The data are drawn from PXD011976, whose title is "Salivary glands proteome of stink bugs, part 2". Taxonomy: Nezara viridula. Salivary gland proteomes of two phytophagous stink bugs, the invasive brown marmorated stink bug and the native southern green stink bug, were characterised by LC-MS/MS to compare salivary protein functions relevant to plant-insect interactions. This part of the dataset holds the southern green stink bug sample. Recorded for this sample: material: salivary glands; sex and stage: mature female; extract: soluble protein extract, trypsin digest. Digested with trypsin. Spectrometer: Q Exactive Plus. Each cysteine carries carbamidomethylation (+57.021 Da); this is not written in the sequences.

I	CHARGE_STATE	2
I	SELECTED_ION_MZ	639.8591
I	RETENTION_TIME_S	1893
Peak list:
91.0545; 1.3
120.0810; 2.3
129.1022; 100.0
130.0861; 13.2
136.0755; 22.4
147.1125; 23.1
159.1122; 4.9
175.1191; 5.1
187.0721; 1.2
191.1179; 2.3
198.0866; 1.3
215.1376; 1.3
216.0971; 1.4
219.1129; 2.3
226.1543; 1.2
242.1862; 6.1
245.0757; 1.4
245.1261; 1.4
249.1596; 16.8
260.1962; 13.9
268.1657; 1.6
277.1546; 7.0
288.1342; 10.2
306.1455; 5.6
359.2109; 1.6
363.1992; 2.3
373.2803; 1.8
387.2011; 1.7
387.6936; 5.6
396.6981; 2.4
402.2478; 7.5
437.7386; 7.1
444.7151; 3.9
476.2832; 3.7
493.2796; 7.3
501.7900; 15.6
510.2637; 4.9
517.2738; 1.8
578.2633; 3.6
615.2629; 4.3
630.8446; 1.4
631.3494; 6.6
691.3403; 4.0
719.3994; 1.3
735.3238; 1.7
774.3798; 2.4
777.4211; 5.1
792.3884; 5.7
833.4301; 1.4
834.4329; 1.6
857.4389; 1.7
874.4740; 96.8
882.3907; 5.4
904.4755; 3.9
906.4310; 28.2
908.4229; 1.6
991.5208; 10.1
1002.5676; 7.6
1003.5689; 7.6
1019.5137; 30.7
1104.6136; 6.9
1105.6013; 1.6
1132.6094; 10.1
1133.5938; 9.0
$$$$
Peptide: RYEELTNLIK
Confidence: 0.99
Could also be: none in contention
Modifications: none
Chemical formula: C57H95N15O18
Explained intensity: 50%
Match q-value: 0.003
Protein: Eukaryotic translation initiation factor 3 subunit C (NEZAVI_LOCUS14530, A0A9P0HSJ9)
Protein positions: 49-58
Taxon: Nezara viridula
Neutral mass: 1277.704 Da
Peak identities: 129.1022 [y1-H2O] | 130.0861 [y1-NH3] | 136.0755 [immonium Y] | 147.1125 [y1] | 242.1862 [y2-H2O] | 260.1962 [y2] | 373.2803 [y3] | 387.6936 [b6-H2O(2+)] | 396.6981 [b6(2+)] | 444.7151 [b7-H2O(2+)] | 510.2637 [b8(2+)] | 630.8446 [prec-H2O(2+)] | 691.3403 [b5] | 774.3798 [b6-H2O] | 792.3884 [b6] | 906.4310 [b7] | 991.5208 [a8] | 1019.5137 [b8] | 1132.6094 [b9]